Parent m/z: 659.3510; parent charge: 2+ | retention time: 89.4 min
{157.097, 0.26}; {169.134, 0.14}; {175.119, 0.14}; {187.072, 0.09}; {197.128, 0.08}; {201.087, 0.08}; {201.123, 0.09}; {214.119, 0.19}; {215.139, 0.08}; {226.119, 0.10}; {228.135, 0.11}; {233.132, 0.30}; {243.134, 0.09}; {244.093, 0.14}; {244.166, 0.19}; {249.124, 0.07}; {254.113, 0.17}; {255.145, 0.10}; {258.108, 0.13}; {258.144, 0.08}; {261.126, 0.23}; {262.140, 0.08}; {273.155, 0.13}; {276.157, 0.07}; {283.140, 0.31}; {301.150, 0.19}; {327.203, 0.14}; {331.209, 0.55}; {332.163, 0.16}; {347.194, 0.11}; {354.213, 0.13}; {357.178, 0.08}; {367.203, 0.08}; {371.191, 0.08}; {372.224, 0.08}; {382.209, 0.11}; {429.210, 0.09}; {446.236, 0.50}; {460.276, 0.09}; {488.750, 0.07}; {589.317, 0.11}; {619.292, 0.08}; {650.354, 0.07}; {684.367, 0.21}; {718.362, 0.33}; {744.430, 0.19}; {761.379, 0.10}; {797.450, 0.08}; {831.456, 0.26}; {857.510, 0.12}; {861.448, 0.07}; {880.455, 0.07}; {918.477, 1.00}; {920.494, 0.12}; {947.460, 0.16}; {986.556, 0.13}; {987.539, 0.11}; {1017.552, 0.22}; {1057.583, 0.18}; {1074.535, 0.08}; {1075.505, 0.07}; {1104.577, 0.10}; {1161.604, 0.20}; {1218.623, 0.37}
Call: VGGSVSIEELAEK [99%]
Modified residues: none
Formula: C56H96N14O22
Calculated mass: 1316.6824 Da
Precursor mass error: +3.9 ppm
Explained intensity: 41%
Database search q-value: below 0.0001
From protein: Hemolysin homolog protein (hlyC, O67884)
Residues: 346-358
Taxon: Aquifex aeolicus
Interpreted peaks: b2 = 157.097 | b3 = 214.119 | y2-H2O = 258.144 | a4 = 273.155 | y2 = 276.157 | b4-H2O = 283.140 | b4 = 301.150 | y3 = 347.194 | b5-H2O = 382.209 | y4 = 460.276 | y5 = 589.317 | precursor-H2O++ = 650.354 | y6 = 718.362 | y7 = 831.456 | y8 = 918.477 | y9 = 1017.552 | y10 = 1104.577 | y11 = 1161.604 | y12 = 1218.623
Likely co-fragmented peptide: DAALWDEVKDR, charge 2, m/z 659.33; its peaks: y1 = 175.119 | b2 = 187.072 | b3 = 258.108 | b4 = 371.191 | y6 = 761.379 | y7 = 947.460

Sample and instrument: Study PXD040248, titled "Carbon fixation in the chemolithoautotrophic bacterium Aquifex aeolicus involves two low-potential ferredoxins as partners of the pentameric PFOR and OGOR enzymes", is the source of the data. The biological material was derived from Aquifex aeolicus. Conditions of this sample: strain: VF5; material: cells; medium: SME mineral medium with thiosulfate under H2/CO2; time: late exponential phase; extract: total protein extract (5% SDS), S-Trap digestion. Proteolysis: trypsin. Spectra were recorded on Q Exactive using HCD fragmentation.